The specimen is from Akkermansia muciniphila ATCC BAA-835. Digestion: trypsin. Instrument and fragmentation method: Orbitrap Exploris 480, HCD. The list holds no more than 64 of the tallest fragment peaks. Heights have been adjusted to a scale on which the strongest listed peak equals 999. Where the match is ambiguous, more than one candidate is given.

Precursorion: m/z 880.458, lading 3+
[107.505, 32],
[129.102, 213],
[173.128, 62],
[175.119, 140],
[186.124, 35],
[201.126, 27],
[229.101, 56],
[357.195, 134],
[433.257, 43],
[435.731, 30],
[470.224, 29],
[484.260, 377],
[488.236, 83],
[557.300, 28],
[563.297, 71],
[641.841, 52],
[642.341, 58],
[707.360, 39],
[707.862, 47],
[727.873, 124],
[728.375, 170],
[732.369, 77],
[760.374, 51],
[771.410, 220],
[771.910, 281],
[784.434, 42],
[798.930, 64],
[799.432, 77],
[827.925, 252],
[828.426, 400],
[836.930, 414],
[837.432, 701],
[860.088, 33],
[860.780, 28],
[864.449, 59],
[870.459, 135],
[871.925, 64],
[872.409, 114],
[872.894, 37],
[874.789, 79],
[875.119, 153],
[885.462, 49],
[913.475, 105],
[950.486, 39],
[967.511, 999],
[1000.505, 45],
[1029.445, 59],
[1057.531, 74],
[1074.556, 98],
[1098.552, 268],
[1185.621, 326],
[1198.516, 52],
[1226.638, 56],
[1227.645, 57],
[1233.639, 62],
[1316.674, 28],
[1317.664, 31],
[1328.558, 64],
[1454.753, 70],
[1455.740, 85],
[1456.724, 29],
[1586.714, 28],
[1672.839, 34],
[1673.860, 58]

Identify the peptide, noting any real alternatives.
SLAERVQESGKPMKMPPLNAYHR (0.99)

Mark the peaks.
{"y8": 967.51, "b15++ M+1": 837.43, "b15++": 836.93, "b15-H2O++ M+1": 828.43, "y8++": 484.26, "b11": 1185.62, "b14++ M+1": 771.91, "y9": 1098.55, "b15-H2O++": 827.93, "b14++": 771.41, "y12++ M+1": 728.38, "prec-NH3+++ M+1": 875.12, "y1": 175.12, "y7": 870.46, "int KPM": 357.20, "y12++": 727.87, "b8": 913.48, "b20-NH3++": 1074.56, "int PMKM": 488.24, "prec-NH3+++": 874.79, "b10": 1057.53, "y12": 1454.75, "a2": 173.13, "b12++ M+1": 642.34, "y10 M+1": 1227.65, "y10": 1226.64, "int PM": 229.10, "b12++": 641.84, "b16++": 885.46, "b13++ M+1": 707.86, "b9": 1000.51, "b7": 784.43, "b13++": 707.36, "y8-NH3": 950.49, "int GK": 186.12, "b15": 1672.84, "y7++": 435.73, "b5": 557.30, "b2": 201.13}
Further peaks fit a co-eluting peptide: IYRPSDTCFDEMKR, 2+, precursor 880.91. Ions: b3 433.26, y4 563.30, b6 732.37, y8 1029.45, b10 1198.52, y11 1328.56